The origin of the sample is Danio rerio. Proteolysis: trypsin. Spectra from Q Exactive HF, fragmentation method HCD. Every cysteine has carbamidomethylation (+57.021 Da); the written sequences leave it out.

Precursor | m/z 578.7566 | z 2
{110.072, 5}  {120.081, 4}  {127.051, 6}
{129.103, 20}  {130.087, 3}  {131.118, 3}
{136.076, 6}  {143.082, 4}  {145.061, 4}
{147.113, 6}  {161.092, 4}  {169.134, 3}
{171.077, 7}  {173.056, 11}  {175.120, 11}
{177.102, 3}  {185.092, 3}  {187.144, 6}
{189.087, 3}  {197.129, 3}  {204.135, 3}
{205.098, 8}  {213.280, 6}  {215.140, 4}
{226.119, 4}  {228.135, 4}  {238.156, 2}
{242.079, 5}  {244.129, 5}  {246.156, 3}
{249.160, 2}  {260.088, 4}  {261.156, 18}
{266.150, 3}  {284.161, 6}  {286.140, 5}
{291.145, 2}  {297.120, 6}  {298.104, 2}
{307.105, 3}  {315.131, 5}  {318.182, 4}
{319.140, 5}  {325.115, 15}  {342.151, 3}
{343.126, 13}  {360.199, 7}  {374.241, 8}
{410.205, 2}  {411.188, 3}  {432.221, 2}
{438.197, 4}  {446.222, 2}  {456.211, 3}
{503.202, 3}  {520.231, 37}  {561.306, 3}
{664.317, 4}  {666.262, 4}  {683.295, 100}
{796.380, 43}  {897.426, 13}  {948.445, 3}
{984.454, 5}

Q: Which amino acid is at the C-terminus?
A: Arginine (R).

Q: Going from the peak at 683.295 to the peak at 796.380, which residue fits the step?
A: Measured gap 113.085 versus residue mass 113.084: a match to leucine or isoleucine (L/I).

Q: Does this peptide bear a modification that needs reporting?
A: No, none.

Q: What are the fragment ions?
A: 175.120 = y1 | 246.156 = y2 | 360.199 = y3 | 520.231 = y4 | 683.295 = y5 | 342.151 = y5++ | 796.380 = y6 | 897.426 = y7 | 984.454 = y8 | 173.056 = b2 | 260.088 = b3 | 503.202 = y4-NH3 | 666.262 = y5-NH3 | 242.079 = b3-H2O | 343.126 = b4-H2O | 456.211 = b5-H2O | 145.061 = a2 | 161.092 = internal-ST-CO | 171.077 = internal-ST-H2O | 187.144 = internal-TL-CO | 189.087 = internal-ST | 197.129 = internal-TL-H2O | 215.140 = internal-TL | 136.076 = immonium Y

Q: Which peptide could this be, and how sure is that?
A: GDSTLYCNAR (near certain, 99%)

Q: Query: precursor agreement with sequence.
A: m/z (calc) = 578.7562; error = +0.7 ppm.